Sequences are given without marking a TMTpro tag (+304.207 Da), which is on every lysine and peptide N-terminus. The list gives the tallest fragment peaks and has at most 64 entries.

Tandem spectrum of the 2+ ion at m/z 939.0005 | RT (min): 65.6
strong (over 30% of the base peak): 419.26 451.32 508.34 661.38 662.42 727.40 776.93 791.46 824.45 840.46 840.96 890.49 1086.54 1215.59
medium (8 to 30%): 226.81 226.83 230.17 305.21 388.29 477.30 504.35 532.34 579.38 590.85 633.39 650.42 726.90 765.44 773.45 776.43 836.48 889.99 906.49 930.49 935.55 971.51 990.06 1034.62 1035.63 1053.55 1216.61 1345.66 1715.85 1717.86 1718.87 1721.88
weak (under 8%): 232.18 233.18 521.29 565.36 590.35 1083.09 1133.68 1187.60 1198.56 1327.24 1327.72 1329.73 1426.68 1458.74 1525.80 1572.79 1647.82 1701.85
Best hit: NLEYFDEPNK
P(correct): 99%
Calculated monoisotopic mass: 1875.9864 Da
Mass error: +0.0 ppm
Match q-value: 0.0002
Protein match: Glycine--tRNA ligase (glyQS, Q6MNT9)
Residues: 287-296
Protein's organism: Bdellovibrio bacteriovorus
Precursor neutral mass: 1875.986 Da
Ions assigned: {"intact tag": 305.21, "b1": 419.26, "y1": 451.32, "a2": 504.35, "b2": 532.34, "y2": 565.36, "a3": 633.39, "b3": 661.38, "y3": 662.42, "y4-H2O": 773.45, "y4": 791.46, "b4": 824.45, "y5": 906.49, "parent-NH3^2": 930.49, "b5": 971.51, "y6": 1053.55, "b6": 1086.54, "a7": 1187.60, "b7-NH3": 1198.56, "b7": 1215.59, "y7": 1216.61, "y8": 1345.66, "b9": 1426.68, "y9": 1458.74}
Probably mixed in: SEKPESGEVQVVVADAAGK/3 at m/z 938.20, with y2 508.34, b2 521.29, y3 579.38, y4 650.42, y5 765.44, y6 836.48, y7 935.55, y8 1034.62, y9 1133.68

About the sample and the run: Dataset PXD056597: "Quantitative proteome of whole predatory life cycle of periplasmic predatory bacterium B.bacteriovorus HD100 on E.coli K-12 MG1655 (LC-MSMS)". The sample was sourced from Bdellovibrio bacteriovorus HD100. The proteins had been digested by trypsin. Acquired on Orbitrap Fusion Lumos.